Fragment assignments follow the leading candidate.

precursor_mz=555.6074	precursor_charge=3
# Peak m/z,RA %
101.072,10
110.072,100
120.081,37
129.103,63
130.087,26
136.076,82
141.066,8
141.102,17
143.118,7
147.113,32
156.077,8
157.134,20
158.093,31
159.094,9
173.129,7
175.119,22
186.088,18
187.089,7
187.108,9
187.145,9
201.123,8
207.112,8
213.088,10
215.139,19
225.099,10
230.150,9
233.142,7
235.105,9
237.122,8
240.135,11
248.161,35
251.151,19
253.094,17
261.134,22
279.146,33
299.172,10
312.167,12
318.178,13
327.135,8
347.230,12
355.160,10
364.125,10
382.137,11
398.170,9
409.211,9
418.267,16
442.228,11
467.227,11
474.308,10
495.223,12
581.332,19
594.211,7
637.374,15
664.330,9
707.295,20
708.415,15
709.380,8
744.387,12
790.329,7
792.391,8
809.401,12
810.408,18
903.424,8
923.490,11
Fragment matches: 110.072 [Imm-H], 129.103 [y1-H2O+], 130.087 [y1-NH3+], 136.076 [Imm-Y], 147.113 [y1+], 201.123 [y4-NH3++], 215.139 [a2+], 230.150 [y2-H2O+], 248.161 [y2+], 347.230 [y3+], 364.125 [internal EDH-H2O], 382.137 [internal EDH], 398.170 [internal YYA], 418.267 [y4+], 467.227 [a4+], 495.223 [b4+], 581.332 [y5+], 707.295 [b6+], 744.387 [y6+], 903.424 [b8-H2O+]
Sequences that fit:
1) IEDHPDITYYAVTK (firm)
Chemical formula: C76H113N17O25
Monoisotopic mass: 1663.8094 Da
Precursor mass error: -5.4 ppm
Intensity explained: 48%
Species: Neurospora crassa
Residues whose order the peaks leave open: I1-H4, P5-D6, I7-T8

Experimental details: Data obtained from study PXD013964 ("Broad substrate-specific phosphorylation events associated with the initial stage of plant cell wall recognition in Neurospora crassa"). Origin (species): Neurospora crassa. Sample conditions: strain: FGSC 2489; genotype: wild type; medium: Vogel's salts, pre-grown on 2% sucrose; treatment: D-galacturonic acid + L-rhamnose; dose: 1 mM each; time: 2 minute. The enzyme used for digestion was trypsin. Which instrument? Q Exactive.